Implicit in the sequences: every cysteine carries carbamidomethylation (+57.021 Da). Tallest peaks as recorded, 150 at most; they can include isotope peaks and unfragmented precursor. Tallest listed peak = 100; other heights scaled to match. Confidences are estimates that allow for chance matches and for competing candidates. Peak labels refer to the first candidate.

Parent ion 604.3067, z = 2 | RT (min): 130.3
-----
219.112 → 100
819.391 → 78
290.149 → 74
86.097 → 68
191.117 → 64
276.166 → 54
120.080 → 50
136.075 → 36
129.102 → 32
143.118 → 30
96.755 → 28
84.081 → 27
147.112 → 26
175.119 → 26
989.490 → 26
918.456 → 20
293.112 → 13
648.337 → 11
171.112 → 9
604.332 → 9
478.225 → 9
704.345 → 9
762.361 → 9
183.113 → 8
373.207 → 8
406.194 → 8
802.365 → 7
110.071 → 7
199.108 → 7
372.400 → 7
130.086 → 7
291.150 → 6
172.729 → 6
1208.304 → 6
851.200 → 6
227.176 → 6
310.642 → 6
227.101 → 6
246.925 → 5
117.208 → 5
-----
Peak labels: y1 +R (175.119) | y2 +T (276.166) | y4 +SD (478.225) | y6 +GL (648.337) | y7 +N (762.361) | y8 +G (819.391) | y9 +V (918.456) | y10 +A (989.490) | b2 +AF (219.112) | b3 +A (290.149) | y8-NH3 (802.365) | a2 (191.117) | internal AV-CO (143.118) | internal AV (171.112) | Imm-L/I (86.097) | Imm-F (120.080) | b3 iso1 (291.150)
Possible peptides: {"AFAVGNGLSDTR": "very high"}
Modifications: none | Elemental formula: C51H82N16O18 | Precursor mass error: -0.4 ppm | Cleavages seen: 8 of 11 | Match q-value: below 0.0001 | Measured neutral mass: 1206.599 Da

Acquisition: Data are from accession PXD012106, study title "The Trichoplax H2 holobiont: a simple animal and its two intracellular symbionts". Sampled organism(s): Trichoplax sp. H2. The sample: material: whole animals. Digested with trypsin. The measurements used Q Exactive as the mass spectrometer and HCD for fragmentation.